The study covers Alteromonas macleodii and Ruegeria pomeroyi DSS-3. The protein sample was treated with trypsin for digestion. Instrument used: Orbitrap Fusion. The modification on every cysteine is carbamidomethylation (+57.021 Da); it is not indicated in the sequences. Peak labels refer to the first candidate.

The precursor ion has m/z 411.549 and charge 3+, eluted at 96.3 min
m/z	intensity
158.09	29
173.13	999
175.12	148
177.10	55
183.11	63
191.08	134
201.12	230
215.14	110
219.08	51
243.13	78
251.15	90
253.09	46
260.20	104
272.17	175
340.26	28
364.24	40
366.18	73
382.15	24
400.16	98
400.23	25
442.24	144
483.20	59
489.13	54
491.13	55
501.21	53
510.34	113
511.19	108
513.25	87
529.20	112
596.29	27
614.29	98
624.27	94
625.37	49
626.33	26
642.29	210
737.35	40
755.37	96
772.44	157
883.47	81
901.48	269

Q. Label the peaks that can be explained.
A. 260.20 (y2 +IK); 510.34 (y4 +HL); 625.37 (y5 +D); 772.44 (y6 +F); 901.48 (y7 +E); 219.08 (b2 +MS); 883.47 (y7-H2O); 442.24 (y7-H2O++); 191.08 (a2); 364.24 (internal-HLI); 366.18 (internal-DHL); 400.16 (internal-FDH); 529.20 (internal-EFDH)

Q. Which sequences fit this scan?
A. {"MSIEFDHLIK": "confident"}

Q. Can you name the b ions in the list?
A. b2.

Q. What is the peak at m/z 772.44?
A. The signal at m/z 772.44 corresponds to y6, namely the last 6 residues (FDHLIK), charge 1+.

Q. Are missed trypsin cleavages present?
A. Missed sites: 0.